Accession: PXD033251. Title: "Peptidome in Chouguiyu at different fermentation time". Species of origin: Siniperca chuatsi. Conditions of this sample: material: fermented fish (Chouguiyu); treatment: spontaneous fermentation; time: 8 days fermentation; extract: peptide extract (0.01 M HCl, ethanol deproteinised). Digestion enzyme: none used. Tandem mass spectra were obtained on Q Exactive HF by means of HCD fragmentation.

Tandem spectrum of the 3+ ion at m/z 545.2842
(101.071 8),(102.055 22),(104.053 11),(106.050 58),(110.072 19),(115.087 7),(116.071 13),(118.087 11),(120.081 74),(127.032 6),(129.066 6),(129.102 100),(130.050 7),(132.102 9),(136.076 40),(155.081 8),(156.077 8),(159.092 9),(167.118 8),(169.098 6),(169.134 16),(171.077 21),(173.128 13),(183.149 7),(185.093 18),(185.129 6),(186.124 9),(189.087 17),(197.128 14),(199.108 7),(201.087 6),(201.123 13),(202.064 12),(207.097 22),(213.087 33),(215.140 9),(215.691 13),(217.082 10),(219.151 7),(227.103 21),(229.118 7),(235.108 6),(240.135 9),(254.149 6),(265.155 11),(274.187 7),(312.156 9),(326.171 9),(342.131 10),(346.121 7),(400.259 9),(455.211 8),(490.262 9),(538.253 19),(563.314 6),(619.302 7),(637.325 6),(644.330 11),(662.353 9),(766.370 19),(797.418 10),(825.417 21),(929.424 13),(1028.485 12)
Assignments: {"y1 +S": 106.050, "y2 +T": 207.097, "b2 +VP": 197.128, "b3 +D": 312.156, "b5 +PE": 538.253, "b6 +V": 637.325, "b7 +E": 766.370, "b8 +Y": 929.424, "b9 +V": 1028.485, "y2-H2O": 189.087, "y9-H2O++": 490.262, "b6-H2O": 619.302, "a2": 169.134, "int(PEV)": 326.171, "int(DPE)": 342.131, "int(KASI)": 400.259, "int(PEVE)": 455.211, "imm E": 102.055, "imm Y": 136.076}
ID: VPDPEVEYVKASITS - 0.99
PTMs: none
Molecular formula: C73H116N16O26
Precursor error: +3.7 ppm
Bonds covered: 9 of 14
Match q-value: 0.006
Precursor neutral mass: 1632.831 Da
Order taken from the database: V1-P2, P4-E5, K10-I13